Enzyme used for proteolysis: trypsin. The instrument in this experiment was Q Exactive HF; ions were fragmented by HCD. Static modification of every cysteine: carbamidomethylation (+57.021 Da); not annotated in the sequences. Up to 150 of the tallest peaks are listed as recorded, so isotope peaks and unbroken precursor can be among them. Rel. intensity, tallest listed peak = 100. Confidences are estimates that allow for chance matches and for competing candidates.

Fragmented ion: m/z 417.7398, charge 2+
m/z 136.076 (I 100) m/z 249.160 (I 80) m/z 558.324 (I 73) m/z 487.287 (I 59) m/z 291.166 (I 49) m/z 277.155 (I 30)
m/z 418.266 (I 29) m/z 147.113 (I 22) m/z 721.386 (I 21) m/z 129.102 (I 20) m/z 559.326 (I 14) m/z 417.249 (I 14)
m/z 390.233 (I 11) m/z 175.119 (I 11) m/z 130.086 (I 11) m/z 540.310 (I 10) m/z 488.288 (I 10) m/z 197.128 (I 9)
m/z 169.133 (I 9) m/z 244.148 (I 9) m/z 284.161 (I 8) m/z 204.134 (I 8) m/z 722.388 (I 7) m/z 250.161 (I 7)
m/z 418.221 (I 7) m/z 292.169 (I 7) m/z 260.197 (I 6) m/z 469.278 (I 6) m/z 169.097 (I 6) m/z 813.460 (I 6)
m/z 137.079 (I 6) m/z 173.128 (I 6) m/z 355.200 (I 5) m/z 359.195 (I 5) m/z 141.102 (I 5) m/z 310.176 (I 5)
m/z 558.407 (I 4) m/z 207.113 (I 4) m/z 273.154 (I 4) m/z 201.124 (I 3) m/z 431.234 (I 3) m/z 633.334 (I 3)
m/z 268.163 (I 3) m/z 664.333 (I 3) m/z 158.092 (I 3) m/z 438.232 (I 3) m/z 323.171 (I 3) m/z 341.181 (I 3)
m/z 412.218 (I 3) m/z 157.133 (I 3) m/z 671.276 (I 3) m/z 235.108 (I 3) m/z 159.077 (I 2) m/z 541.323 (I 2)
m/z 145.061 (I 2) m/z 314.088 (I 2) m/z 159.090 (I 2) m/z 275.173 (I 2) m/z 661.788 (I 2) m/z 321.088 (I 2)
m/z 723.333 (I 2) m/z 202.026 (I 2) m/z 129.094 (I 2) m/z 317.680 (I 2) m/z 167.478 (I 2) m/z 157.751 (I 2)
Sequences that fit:
1. LYAPVSGK	very strong
PTMs: none; Elemental formula: C39H63N9O11; Mass error: +0.4 ppm; Explained intensity: 81%; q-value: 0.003; Neutral mass: 833.465 Da; Specificity: one end was not made by the enzyme
Labelled peaks: 147.113 y1; 204.134 y2; 291.166 y3; 390.233 y4; 487.287 y5; 244.148 y5^2; 558.324 y6; 721.386 y7; 277.155 b2; 129.102 y1-H2O; 130.086 y1-NH3; 273.154 y3-H2O; 469.278 y5-H2O; 540.310 y6-H2O; 249.160 a2; 141.102 int(AP-CO); 145.061 int(SG); 169.097 int(AP); 169.133 int(PV-CO); 197.128 int(PV); 207.113 int(YA-CO); 235.108 int(YA); 268.163 int(APV); 284.161 int(PVS); 341.181 int(PVSG); 355.200 int(APVS); 136.076 imm(Y); 137.079 imm(Y)+i; 250.161 a2+i; 292.169 y3+i; 488.288 y5+i; 559.326 y6+i; 722.388 y7+i